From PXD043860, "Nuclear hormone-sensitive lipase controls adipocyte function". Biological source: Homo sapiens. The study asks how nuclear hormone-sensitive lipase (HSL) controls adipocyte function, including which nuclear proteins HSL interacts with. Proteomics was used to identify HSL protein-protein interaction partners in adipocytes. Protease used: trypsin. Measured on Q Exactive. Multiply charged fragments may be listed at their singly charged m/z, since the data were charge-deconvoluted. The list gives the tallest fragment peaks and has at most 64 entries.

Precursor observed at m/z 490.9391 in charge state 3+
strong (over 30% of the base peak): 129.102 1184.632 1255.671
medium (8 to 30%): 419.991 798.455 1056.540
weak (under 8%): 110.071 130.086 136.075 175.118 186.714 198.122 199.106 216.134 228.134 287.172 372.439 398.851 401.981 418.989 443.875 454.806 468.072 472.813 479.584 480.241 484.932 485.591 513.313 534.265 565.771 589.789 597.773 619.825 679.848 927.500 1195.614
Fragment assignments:
175.118: y1
513.313: y4
798.455: y6
927.500: y7
1056.540: y8
1184.632: y9
1255.671: y10
216.134: b2
287.172: b3
619.825: y10-NH3++
198.122: b2-H2O
199.106: b2-NH3
484.932: precursor-H2O+++
Best hit: SKAKEEERPQIR, 99%
Mods: none | Formula: C61H107N21O21 | Calculated monoisotopic mass: 1469.7950 Da | Error: +0.3 ppm | Share of listed intensity explained: 66% | Bond coverage: 7 of 11 | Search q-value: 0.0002 | Protein: Unconventional myosin-Va (MYO5A, Q9Y4I1) | Position in protein: 1186-1197